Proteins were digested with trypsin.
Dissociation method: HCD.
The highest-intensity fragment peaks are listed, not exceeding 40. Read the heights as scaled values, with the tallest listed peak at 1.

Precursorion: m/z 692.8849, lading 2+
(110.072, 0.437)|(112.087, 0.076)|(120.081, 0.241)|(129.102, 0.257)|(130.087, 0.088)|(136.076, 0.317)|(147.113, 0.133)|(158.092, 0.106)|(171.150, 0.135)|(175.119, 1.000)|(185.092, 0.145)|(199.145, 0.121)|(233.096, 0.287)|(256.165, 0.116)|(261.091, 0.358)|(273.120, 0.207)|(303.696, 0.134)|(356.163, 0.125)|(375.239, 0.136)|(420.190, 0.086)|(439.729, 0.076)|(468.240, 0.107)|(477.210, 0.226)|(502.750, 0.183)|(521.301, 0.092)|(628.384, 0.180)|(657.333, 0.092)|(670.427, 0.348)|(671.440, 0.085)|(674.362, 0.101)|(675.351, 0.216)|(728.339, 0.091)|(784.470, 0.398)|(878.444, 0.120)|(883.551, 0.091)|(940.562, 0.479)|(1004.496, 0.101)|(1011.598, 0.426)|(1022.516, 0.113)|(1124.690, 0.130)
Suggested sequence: EMLAGVNPVVISR
Certainty: 99%
Mods: none
Monoisotopic mass: 1383.7544 Da
Mass error: +0.6 ppm
Intensity explained: 51%
Cleavages seen: 7 of 12
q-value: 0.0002
Residues whose order the peaks leave open: E1-M2, G5-V6, P8-V10, I11-S12
Ion assignments:
112.087: Imm-R-NH3
158.092: y1-NH3
171.150: internal-VV-CO
175.119: y1
199.145: internal-VV
233.096: a2
261.091: b2
356.163: b3-H2O
375.239: y3
670.427: y6
784.470: y7
940.562: y9
1011.598: y10
1124.690: y11